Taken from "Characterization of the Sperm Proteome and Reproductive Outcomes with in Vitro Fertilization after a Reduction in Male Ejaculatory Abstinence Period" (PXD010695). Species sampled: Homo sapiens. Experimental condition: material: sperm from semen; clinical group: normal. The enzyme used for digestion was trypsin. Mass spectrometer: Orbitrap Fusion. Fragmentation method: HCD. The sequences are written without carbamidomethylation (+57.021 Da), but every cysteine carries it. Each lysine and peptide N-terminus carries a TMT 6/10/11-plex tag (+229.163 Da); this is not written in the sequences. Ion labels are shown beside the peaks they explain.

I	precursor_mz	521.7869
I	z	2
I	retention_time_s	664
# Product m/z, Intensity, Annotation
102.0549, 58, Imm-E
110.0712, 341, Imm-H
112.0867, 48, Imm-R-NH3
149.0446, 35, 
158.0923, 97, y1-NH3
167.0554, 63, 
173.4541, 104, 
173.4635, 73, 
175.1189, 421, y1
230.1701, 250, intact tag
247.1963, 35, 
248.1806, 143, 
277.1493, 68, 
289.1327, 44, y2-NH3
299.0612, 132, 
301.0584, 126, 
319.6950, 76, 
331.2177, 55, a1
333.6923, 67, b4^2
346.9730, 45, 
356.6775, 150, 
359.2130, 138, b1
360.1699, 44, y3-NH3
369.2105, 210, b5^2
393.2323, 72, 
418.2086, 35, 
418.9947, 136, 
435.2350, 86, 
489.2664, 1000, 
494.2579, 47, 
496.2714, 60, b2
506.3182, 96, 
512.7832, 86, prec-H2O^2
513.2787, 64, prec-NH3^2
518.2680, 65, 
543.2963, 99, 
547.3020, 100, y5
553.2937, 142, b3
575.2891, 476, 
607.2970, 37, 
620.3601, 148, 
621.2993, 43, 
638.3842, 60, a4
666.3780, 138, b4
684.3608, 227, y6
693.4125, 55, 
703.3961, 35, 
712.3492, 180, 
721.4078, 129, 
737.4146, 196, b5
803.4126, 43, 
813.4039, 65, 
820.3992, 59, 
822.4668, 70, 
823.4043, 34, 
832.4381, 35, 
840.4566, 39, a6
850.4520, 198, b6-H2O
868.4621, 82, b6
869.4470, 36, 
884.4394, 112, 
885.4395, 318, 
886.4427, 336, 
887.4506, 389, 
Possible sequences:
* EHGIAMR (secure, 98%)
Modifications: only the fixed ones
Calculated mass: 1041.5592 Da
Intensity explained: 37%
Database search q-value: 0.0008
From protein: COX assembly mitochondrial protein 2 homolog (CMC2, Q9NRP2)
Residues: 61-67
Order not shown by the fragments: none